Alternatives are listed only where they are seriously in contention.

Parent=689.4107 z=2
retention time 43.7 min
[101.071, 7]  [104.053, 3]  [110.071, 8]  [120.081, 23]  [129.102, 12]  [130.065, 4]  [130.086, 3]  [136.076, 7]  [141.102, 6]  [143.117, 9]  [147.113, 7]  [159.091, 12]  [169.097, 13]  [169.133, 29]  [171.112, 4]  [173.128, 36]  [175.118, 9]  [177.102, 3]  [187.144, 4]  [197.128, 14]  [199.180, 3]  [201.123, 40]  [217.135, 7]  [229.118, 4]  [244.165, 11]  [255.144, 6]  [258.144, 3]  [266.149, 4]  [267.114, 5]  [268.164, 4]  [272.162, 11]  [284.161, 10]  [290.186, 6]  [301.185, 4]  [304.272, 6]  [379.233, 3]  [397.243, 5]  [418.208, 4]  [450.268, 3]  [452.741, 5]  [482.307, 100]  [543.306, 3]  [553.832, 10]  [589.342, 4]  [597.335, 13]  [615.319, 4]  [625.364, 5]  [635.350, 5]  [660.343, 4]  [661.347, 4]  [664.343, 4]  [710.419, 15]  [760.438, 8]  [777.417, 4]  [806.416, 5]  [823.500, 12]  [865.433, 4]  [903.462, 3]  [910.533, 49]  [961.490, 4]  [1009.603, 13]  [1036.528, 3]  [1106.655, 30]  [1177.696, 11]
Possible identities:
* TVAPVSLLDPLPR, probability 99%
Monoisotopic mass: 1376.8028 Da
Precursor error: +3.0 ppm
Explained intensity: 70%
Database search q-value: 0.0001
Species: Toxoplasma gondii
Peak annotations:
m/z 482.307: y4
m/z 910.533: y8
m/z 201.123: b2
m/z 173.128: a2
m/z 1106.655: b11
m/z 169.133: int. PV-CO
m/z 710.419: y6
m/z 197.128: int. PV
m/z 597.335: y5
m/z 1009.603: y9
m/z 169.097: int. AP
m/z 823.500: y7
m/z 272.162: b3
m/z 1177.696: y11
m/z 244.165: a3
m/z 284.161: int. PVS
m/z 553.832: y10++
m/z 175.118: y1
m/z 143.117: int. VA-CO
m/z 255.144: y2-NH3
m/z 141.102: int. AP-CO
m/z 397.243: int. PVSL
m/z 171.112: int. VA
m/z 229.118: int. LD
m/z 266.149: int. PVS-H2O
m/z 268.164: int. VAP
m/z 450.268: b5-H2O

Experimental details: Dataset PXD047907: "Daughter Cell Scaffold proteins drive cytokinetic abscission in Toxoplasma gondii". The biological material was derived from Toxoplasma gondii GT1. Experimental condition: material: tachyzoites. Proteins were subjected to digestion with trypsin. Measured on Q Exactive.